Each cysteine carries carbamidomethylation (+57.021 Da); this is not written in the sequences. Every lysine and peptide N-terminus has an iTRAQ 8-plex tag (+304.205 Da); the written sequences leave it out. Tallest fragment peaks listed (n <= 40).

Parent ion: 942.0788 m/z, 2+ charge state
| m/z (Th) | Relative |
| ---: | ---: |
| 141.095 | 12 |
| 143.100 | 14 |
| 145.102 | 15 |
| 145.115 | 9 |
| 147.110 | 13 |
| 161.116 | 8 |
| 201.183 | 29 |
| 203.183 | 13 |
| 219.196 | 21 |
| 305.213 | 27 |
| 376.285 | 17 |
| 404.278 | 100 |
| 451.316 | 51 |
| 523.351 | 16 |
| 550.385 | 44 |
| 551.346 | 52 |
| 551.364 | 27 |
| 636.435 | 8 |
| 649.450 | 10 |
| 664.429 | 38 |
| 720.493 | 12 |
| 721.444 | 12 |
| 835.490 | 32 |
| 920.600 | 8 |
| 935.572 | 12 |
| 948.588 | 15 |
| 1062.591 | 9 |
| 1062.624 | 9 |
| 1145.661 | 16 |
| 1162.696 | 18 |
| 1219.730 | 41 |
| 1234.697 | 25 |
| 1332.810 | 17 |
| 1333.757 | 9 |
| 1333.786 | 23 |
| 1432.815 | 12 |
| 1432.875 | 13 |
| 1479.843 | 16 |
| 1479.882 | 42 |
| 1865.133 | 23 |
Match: VFIGNLNTAVVK (99%)
Modified residues: only the fixed ones | Mass error: -3.8 ppm | Matched intensity: 73% | Taxon: Mus musculus | Precursor neutral mass: 1882.143 Da | Order not fixed by the main ion series: none
What each peak is: 451.32: y1 | 550.39: y2 | 649.45: y3 | 720.49: y4 | 935.57: y6 | 1162.70: y8 | 1219.73: y9 | 1332.81: y10 | 1479.88: y11 | 404.28: b1 | 551.35: b2 | 664.43: b3 | 721.44: b4 | 835.49: b5 | 948.59: b6 | 1062.62: b7 | 1234.70: b9 | 1333.79: b10 | 1432.88: b11 | 1145.66: b8-H2O | 376.29: a1 | 523.35: a2 | 636.44: a3 | 305.21: cleaved tag

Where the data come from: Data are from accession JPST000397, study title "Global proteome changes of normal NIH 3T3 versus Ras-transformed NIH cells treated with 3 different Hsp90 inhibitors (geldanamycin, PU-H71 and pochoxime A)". Derived from Mus musculus. Recorded for this sample: material: cultured fibroblast cells; time: 24 h treatment; medium: DMEM with 10% fetal bovine serum; mixed in run: normal NIH-3T3 and Ras-transformed NIH-3T3 cells treated with vehicle (DMSO), geldanamycin, PU-H71 or pochoxime A. The proteins had been digested by trypsin. Instrument: TripleTOF 5600.